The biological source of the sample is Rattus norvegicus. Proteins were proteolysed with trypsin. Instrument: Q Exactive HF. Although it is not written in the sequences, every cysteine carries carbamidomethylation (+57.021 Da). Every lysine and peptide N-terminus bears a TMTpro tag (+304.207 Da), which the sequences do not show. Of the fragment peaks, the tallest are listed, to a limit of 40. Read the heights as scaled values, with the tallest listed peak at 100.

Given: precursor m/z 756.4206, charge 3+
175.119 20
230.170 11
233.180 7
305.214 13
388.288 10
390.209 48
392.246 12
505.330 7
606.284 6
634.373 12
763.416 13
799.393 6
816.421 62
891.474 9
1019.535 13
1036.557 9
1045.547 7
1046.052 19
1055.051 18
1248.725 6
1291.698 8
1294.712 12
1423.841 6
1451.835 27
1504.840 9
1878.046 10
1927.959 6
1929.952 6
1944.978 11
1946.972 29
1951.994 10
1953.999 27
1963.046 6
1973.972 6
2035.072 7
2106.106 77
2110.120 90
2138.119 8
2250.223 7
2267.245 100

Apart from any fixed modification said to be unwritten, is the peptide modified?
None to report.

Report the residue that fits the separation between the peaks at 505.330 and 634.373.
The match is glutamate (E): gap 129.043, residue mass 129.043.

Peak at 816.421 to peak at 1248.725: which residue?
Gap of 432.304 observed, consistent with residue mass 432.302 for lysine (K) with a TMTpro tag.

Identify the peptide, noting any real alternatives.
{"SIEEQQKPLTDSQR": 0.99}

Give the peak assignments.
175.119  y1
305.214  tag ion
390.209  y3
392.246  b1
505.330  b2
606.284  y5
634.373  b3
763.416  b4
799.393  y7-NH3
816.421  y7
891.474  b5
1019.535  b6
1248.725  y8
1423.841  a7
1451.835  b7
1504.840  y10
1878.046  b11
2267.245  prec